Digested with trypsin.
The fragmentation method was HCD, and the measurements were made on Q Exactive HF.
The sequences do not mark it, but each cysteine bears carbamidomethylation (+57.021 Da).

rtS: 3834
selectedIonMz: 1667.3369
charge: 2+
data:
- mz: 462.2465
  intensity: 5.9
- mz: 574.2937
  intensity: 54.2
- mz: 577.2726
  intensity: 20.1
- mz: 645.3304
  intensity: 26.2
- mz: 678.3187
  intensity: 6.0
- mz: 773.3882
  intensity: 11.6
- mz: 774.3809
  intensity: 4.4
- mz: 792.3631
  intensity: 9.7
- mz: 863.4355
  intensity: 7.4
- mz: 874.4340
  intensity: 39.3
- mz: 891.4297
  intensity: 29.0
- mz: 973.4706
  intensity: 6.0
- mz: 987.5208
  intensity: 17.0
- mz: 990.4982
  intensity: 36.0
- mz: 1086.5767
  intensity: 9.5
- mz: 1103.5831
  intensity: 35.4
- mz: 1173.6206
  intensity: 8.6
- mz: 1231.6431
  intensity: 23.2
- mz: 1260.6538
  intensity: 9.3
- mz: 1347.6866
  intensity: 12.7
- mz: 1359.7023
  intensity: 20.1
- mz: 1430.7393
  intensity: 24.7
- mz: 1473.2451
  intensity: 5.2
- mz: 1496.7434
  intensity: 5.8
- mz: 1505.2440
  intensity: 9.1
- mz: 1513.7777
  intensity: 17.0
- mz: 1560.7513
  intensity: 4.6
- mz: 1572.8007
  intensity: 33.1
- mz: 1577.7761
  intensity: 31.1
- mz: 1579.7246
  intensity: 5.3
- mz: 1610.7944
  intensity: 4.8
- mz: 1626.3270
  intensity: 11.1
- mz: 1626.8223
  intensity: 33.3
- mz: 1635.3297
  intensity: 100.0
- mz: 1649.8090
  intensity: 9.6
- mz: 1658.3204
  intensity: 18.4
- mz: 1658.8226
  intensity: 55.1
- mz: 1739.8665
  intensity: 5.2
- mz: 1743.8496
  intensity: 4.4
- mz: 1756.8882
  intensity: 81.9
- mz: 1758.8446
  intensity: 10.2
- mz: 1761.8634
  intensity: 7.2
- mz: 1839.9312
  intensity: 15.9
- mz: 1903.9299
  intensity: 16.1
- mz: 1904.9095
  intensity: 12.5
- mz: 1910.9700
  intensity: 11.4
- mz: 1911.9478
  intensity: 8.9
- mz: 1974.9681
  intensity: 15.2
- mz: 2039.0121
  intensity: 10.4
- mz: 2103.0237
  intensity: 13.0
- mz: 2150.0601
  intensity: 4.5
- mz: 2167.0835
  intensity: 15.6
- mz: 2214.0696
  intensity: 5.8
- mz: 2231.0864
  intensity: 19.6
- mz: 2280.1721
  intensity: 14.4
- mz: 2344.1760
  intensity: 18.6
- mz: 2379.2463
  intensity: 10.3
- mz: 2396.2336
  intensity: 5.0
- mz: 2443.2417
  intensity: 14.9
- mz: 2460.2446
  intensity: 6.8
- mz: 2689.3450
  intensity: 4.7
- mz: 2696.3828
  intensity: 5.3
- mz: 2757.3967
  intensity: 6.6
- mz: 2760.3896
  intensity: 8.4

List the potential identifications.
LPNHDTNVVIQQAM[+15.9949]PSPQSSSVITQAPSTNR (near certain, 99%)

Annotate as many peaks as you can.
y(5) = 574.2937, y(6) = 645.3304, y(7) = 773.3882, y(8) = 874.4340, y(9) = 987.5208, y(10) = 1086.5767, y(11) = 1173.6206, y(12) = 1260.6538, y(13) = 1347.6866, y(15) = 1572.8007, y(17) = 1756.8882, y(18) = 1903.9299, y(19) = 1974.9681, y(20) = 2103.0237, y(21) = 2231.0864, y(22) = 2344.1760, y(23) = 2443.2417, y(26) = 2757.3967, y(28)^2 = 1505.2440, y(30)^2 = 1610.7944, b(4) = 462.2465, b(5) = 577.2726, b(6) = 678.3187, b(7) = 792.3631, b(8) = 891.4297, b(9) = 990.4982, b(10) = 1103.5831, b(11) = 1231.6431, b(12) = 1359.7023, b(13) = 1430.7393, b(14) = 1577.7761, b(16) = 1761.8634, b(23) = 2460.2446, b(25) = 2689.3450, b(26) = 2760.3896, y(17)-NH3 = 1739.8665, y(18)-CH4SO = 1839.9312, y(19)-CH4SO = 1910.9700, y(20)-CH4SO = 2039.0121, y(21)-CH4SO = 2167.0835, y(21)-NH3 = 2214.0696, y(22)-CH4SO = 2280.1721, y(28)-CH4SO^2 = 1473.2451, y(28)-NH3^2 = 1496.7434, b(9)-NH3 = 973.4706, b(14)-CH4SO = 1513.7777, b(14)-NH3 = 1560.7513, b(16)-H2O = 1743.8496, b(23)-CH4SO = 2396.2336, a(8) = 863.4355, prec-CH4SO^2 = 1635.3297, prec-H2O^2 = 1658.3204, prec-NH3^2 = 1658.8226